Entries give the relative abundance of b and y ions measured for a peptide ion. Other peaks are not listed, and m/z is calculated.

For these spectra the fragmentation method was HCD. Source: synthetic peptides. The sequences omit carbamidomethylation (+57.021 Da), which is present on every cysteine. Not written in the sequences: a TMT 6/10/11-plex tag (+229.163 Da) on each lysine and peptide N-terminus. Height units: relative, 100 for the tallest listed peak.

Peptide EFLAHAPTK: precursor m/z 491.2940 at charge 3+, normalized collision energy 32
287.692 | 21 y_3^2
323.210 | 3 y_4^2
359.213 | 2 b_1
376.276 | 13 y_1
391.740 | 3 y_5^2
414.234 | 60 b_5^2
449.753 | 16 b_6^2
477.323 | 15 y_2
506.281 | 6 b_2
574.376 | 100 y_3
619.365 | 19 b_3
645.413 | 21 y_4
690.402 | 92 b_4
827.461 | 8 b_5
898.498 | 4 b_6

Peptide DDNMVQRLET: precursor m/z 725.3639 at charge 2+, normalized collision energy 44
120.066 | 7 y_1
345.197 | 28 b_1
460.224 | 60 b_2
518.293 | 6 y_4
544.771 | 9 b_7^2
574.267 | 100 b_3
646.352 | 4 y_5
665.835 | 2 b_9^2
705.307 | 74 b_4
745.420 | 1 y_6
804.376 | 22 b_5
876.461 | 1 y_7
932.435 | 9 b_6
990.504 | 10 y_8
1105.531 | 4 y_9

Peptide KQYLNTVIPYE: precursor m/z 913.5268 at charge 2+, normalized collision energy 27
311.124 | 11 y_2
408.177 | 75 y_3
521.261 | 9 y_4
553.342 | 3 b_5^2
587.428 | 1 b_1
603.866 | 23 b_6^2
653.400 | 74 b_7^2
709.942 | 100 b_8^2
758.469 | 1 b_9^2
840.000 | 2 b_10^2
1206.725 | 1 b_6
1305.793 | 4 b_7
1418.877 | 5 b_8